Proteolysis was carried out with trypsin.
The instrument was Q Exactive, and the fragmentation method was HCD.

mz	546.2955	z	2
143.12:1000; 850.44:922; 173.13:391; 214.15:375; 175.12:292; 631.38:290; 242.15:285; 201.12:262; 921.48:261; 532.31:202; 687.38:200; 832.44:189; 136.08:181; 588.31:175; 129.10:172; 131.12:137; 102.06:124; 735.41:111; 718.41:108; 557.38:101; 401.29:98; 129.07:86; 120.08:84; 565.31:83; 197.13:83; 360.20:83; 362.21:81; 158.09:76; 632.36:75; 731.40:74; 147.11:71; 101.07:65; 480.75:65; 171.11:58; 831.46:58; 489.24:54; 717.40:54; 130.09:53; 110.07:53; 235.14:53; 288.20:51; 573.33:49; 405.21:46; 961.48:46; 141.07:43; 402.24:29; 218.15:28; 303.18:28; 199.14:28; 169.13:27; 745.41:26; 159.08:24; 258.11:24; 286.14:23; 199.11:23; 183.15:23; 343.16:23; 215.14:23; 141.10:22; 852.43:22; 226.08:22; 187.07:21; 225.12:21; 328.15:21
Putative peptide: (+57.02)-IAYVVENAR (medium)
Neutral mass: 1090.576 Da
Explained peaks:
y1	175.12
y3	360.20
y4	489.24
y5	588.31
y6	687.38
y7	850.44
y8	921.48
b1	171.11
b2	242.15
b3	405.21
y1-NH3	158.09
y5-NH3 2+	286.14
a1	143.12
a2	214.15
VV internal	199.14
YVV internal	362.21
imm(E)	102.06
imm(Y)	136.08